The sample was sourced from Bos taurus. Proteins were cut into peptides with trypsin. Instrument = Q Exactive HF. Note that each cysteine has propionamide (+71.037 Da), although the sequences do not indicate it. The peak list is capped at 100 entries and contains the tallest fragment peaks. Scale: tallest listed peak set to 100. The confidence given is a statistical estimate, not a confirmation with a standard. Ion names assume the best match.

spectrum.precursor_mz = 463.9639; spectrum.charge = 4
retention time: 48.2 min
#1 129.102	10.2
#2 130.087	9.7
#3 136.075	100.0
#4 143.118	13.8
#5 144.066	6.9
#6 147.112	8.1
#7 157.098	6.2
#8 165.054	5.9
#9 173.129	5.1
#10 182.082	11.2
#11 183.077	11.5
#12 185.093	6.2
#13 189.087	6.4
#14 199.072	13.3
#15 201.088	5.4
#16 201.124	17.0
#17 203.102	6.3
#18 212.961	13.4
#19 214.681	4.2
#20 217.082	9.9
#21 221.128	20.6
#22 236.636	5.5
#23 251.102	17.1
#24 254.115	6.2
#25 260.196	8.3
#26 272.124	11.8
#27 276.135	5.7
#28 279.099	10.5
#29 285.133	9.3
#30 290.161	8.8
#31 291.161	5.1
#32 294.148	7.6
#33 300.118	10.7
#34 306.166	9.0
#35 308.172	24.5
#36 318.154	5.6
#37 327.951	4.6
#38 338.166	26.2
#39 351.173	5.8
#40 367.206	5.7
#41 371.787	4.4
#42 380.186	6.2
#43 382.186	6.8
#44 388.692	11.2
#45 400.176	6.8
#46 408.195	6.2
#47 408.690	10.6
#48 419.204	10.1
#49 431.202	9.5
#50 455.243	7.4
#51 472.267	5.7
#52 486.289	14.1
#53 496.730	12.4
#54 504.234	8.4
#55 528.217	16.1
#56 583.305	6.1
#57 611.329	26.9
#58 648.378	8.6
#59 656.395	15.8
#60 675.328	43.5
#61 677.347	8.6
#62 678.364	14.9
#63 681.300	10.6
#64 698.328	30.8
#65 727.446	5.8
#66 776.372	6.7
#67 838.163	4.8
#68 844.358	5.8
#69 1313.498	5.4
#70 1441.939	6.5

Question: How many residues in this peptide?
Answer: Its length is 15 residues.

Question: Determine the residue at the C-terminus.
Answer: K, that is, lysine.

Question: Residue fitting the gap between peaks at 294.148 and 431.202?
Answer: The interval measures 137.054 and matches histidine (H), residue mass 137.059.

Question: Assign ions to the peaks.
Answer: 147.112 is y1 +K, 294.148 is y2 +M[+15.9949], 431.202 is y3 +H, 675.328 is y5 +PF, 338.166 is y5(2+), 776.372 is y6 +T, 388.692 is y6(2+), 496.730 is y8(2+) +DT, 308.172 is b3 +GIH, 455.243 is b4 +F, 583.305 is b5 +Q, 698.328 is b6 +D, 129.102 is y1-18, 130.087 is y1-17, 276.135 is y2-18, 367.206 is y3-64, 611.329 is y5-64, 306.166 is y5-64(2+), 290.161 is b3-18, 681.300 is b6-17, 844.358 is b7-17, 143.118 is a2, 185.093 is internal-TT-18, 189.087 is internal-DT-28, 199.072 is internal-DT-18, 203.102 is internal-TT, 217.082 is internal-DT, 251.102 is internal-DY-28, 279.099 is internal-DY, 285.133 is internal-HF, 382.186 is internal-PFH, 528.217 is internal-HFQD, 136.075 is immonium Y

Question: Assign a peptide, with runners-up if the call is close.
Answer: GIHFQDYDTTPFHM[+15.9949]K (0.99)